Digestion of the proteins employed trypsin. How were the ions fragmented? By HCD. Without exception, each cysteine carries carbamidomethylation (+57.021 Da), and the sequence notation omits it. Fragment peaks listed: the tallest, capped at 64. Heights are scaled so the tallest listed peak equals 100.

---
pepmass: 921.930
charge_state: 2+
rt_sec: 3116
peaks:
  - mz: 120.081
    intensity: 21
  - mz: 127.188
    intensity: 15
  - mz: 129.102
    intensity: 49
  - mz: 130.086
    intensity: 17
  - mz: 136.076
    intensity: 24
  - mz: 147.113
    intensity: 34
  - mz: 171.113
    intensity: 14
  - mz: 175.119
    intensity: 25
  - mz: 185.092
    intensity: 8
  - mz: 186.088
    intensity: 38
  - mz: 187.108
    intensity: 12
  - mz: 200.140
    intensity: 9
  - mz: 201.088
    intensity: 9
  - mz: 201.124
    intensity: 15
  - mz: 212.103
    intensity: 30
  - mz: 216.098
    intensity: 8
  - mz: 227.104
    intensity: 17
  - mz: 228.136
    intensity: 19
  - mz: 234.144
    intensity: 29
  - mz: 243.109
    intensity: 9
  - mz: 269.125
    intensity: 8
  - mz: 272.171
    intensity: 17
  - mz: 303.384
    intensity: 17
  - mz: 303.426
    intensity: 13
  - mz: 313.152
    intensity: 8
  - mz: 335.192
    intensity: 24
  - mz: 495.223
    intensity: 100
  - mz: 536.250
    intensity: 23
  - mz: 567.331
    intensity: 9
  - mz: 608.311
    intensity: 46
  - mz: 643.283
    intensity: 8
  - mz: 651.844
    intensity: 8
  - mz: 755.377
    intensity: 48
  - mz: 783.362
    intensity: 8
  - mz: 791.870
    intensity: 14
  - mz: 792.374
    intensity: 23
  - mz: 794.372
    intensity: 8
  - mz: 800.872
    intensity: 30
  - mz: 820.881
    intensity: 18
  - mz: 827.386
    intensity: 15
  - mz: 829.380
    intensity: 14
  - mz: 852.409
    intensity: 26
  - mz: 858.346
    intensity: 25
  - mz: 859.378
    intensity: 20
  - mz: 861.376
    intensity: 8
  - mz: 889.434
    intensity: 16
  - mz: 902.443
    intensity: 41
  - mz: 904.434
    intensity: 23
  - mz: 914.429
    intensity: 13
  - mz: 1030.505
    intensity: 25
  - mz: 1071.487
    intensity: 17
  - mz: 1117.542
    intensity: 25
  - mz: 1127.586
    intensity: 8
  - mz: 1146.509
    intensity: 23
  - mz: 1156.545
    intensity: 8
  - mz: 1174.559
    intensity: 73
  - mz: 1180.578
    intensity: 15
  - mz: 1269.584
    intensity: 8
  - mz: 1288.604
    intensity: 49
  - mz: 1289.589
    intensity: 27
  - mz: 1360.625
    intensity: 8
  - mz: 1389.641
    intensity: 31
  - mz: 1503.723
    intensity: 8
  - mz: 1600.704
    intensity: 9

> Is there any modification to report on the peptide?
No, none to report.

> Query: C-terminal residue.
K, that is, lysine.

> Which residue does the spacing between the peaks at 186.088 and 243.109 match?
The gap amounts to 57.021; the matching residue is glycine (G) at residue mass 57.021.

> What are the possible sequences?
NAGPNTNGSQFFICTSK
Match probability: 0.99

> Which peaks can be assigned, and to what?
147.113 -> y(1) | 234.144 -> y(2) | 335.192 -> y(3) | 495.223 -> y(4) | 608.311 -> y(5) | 755.377 -> y(6) | 902.443 -> y(7) | 1030.505 -> y(8) | 1117.542 -> y(9) | 1174.559 -> y(10) | 1288.604 -> y(11) | 1389.641 -> y(12) | 800.872 -> y(14)^2 | 829.380 -> y(15)^2 | 186.088 -> b(2) | 243.109 -> b(3) | 129.102 -> y(1)-H2O | 130.086 -> y(1)-NH3 | 1156.545 -> y(10)-H2O | 791.870 -> y(14)-H2O^2 | 792.374 -> y(14)-NH3^2 | 820.881 -> y(15)-NH3^2 | 212.103 -> int PN | 216.098 -> int NT | 269.125 -> int GPN | 313.152 -> int PNT | 120.081 -> Imm-F

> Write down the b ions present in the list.
b2 and b3.

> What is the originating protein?
Peptidyl-prolyl cis-trans isomerase (AWC38_SpisGene14120, A0A2B4RXU3), residues 102 to 118.

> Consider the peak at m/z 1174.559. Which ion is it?
The peak at m/z 1174.559 comes from y(10), that is, the last 10 residues (GSQFFICTSK), charge 1+.

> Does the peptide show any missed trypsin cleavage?
Zero.